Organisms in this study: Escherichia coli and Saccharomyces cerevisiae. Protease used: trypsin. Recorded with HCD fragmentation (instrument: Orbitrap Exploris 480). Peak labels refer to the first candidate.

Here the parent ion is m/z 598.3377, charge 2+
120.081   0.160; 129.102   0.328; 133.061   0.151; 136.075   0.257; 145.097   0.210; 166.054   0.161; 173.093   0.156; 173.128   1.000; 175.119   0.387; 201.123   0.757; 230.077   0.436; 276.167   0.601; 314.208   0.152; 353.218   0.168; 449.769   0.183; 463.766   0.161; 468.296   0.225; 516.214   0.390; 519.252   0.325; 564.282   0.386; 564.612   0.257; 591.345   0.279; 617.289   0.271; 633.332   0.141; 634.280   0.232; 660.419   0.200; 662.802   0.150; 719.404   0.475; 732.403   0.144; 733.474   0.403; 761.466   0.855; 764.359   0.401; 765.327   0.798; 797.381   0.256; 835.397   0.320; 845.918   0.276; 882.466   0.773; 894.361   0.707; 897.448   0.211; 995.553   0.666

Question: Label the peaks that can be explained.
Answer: 175.119 y1 | 276.167 y2 | 591.345 y5 | 719.404 y6 | 882.466 y7 | 995.553 y8 | 201.123 b2 | 314.208 b3 | 173.128 a2 | 136.075 imm Y

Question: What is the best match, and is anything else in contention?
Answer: TVIYQTTITR
Probability: 99%